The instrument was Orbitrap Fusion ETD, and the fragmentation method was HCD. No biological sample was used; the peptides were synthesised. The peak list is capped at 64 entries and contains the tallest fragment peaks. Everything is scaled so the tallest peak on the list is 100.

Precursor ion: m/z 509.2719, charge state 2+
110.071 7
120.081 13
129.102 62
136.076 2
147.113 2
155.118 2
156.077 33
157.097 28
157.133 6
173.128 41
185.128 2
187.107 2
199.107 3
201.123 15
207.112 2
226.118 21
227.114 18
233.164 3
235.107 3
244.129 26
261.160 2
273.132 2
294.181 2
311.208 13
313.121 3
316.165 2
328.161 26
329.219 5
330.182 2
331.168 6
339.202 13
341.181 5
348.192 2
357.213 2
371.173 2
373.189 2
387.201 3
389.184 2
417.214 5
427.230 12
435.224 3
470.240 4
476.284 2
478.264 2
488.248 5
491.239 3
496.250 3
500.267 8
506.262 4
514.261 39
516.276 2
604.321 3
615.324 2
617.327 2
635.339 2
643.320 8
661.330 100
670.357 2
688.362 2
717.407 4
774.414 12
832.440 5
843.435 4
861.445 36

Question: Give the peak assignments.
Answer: 156.08 -> y1 +H, 227.11 -> y2 +A, 328.16 -> y3 +T, 427.23 -> y4 +V, 514.26 -> y5 +S, 661.33 -> y6 +F, 331.17 -> y6(2+), 774.41 -> y7 +I, 861.45 -> y8 +S, 157.10 -> b2 +GV, 244.13 -> b3 +S, 357.21 -> b4 +I, 496.25 -> y5-18, 643.32 -> y6-18, 843.44 -> y8-18, 226.12 -> b3-18, 339.20 -> b4-18, 129.10 -> a2, 329.22 -> a4, 500.27 -> p-18(2+), 173.13 -> SI-28 internal, 187.11 -> VS internal, 201.12 -> SI internal, 207.11 -> FS-28 internal, 233.16 -> IF-28 internal, 235.11 -> FS internal, 261.16 -> IF internal, 330.18 -> SIF-18 internal, 348.19 -> SIF internal, 435.22 -> SIFS internal, 110.07 -> imm H, 120.08 -> imm F

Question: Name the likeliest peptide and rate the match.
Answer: GVSIFSVTAH
Assignment confidence: 99%
Next best: none

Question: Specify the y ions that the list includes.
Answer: y1, y2, y3, y4, y5, y6, y7 and y8.

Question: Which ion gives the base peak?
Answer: At m/z 661.330: y6, corresponding to the last 6 residues (FSVTAH), charge 1+.

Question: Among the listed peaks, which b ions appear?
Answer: b2, b3 and b4.

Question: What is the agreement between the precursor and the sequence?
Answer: Compared with the calculated m/z (509.2718), the error amounts to +0.1 ppm.